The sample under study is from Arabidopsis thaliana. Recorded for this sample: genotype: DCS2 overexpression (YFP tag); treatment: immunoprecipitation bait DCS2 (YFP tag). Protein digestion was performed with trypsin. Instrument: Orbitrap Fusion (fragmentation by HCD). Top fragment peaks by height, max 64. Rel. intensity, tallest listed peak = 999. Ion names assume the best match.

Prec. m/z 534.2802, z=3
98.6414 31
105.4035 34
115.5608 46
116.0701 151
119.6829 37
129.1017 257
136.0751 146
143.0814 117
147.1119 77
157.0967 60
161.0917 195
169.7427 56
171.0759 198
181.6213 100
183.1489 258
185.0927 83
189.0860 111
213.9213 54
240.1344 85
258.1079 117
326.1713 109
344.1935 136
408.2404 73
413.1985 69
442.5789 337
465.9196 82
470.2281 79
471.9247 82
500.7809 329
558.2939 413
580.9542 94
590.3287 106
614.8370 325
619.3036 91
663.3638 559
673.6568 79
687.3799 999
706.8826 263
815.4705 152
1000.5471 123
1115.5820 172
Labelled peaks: internal-SP-CO (157.0967), a(2) (161.0917), b(2)-H2O (171.0759), internal-SP (185.0927), b(2) (189.0860), b(3)-H2O (258.1079), internal-PID (326.1713), y(7)²⁺ (344.1935), y(8)²⁺ (408.2404), y(13)³⁺ (442.5789), y(10)²⁺ (500.7809), y(11)²⁺ (558.2939), y(6) (590.3287), y(12)²⁺ (614.8370), y(13)²⁺ (663.3638), y(7) (687.3799), y(14)²⁺ (706.8826), y(8) (815.4705), y(10) (1000.5471), y(11) (1115.5820)
Best hit: STSPIDGQKPGTSGLR - 0.99
PTMs: none | Elemental formula: C66H113N21O25 | Error: -1.8 ppm | Bond coverage: 8 of 15 | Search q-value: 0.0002 | Neutral mass: 1599.819 Da | Peptide ends: one end was not made by the enzyme